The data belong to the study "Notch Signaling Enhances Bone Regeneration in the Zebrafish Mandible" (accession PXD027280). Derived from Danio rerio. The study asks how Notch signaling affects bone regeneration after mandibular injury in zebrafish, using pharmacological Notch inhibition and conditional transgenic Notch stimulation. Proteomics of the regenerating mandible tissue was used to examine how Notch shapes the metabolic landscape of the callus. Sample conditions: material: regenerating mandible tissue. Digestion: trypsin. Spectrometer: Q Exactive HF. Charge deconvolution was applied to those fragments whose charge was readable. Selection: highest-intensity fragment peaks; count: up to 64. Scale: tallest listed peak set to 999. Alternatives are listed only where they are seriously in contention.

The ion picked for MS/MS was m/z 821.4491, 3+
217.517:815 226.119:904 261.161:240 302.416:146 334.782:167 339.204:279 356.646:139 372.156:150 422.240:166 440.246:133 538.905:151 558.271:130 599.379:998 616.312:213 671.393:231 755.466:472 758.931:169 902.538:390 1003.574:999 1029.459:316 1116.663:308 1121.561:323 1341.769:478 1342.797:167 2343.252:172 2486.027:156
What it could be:
  LFENGVSFNIPQITFGVPELLK: 90%
Theoretical neutral mass: 2461.3257 Da
Mass error: -0.1 ppm
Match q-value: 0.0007
From protein: Apolipoprotein B-100 (apoba, A0A8N7T7N7)
Precursor neutral mass: 2461.325 Da
Stretches of unproven order: L1-F2, E3-I10, P11-Q12, G16-V17, P18-K22
Peak annotations: [(1003.574, "y9"), (599.379, "y5"), (226.119, "internal PQ"), (1341.769, "y12"), (755.466, "y7"), (902.538, "y8"), (1121.561, "b10"), (1116.663, "y10"), (339.204, "internal IPQ"), (261.161, "b2"), (671.393, "y12²⁺")]